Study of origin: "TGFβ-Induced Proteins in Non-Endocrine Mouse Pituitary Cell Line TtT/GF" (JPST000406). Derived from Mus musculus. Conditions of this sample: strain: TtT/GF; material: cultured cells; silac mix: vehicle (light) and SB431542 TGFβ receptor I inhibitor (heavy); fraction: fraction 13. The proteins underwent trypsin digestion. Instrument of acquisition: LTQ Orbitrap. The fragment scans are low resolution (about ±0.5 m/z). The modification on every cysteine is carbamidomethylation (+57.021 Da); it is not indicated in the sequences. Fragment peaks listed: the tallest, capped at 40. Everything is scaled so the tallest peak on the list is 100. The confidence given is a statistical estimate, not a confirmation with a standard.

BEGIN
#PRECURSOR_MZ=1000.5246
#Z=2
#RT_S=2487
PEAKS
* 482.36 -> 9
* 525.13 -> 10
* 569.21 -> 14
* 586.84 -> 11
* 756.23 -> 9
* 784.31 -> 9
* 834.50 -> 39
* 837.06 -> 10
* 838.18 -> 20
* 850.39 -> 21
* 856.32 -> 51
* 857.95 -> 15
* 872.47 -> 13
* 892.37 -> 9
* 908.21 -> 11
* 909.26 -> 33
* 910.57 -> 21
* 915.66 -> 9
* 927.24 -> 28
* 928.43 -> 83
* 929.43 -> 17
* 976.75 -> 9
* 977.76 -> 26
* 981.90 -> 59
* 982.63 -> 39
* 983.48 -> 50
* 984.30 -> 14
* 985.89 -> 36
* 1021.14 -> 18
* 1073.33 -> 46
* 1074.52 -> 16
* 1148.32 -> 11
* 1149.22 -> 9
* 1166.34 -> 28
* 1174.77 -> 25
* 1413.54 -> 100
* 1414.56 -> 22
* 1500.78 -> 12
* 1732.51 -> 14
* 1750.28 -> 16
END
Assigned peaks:
ion	m/z
y8	834.50
y11 +PAA	1073.33
y15	1413.54
y16 +S	1500.78
y19++ +AGA	850.39
b8	586.84
b12	927.24
b15 +PAA	1166.34
b8-H2O	569.21
b12-H2O	909.26
b15-H2O	1148.32
b21-H2O	1732.51
y11 M+1	1074.52
b15-H2O M+1	1149.22
y15 M+1	1414.56
Matches:
1. AASAAGASPAATPAAPESGTIPK[Label:13C(6)]	90%
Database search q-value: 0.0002
Source protein: Alkyldihydroxyacetonephosphate synthase, peroxisomal (Agps, Q8C0I1)
Neutral mass: 1999.035 Da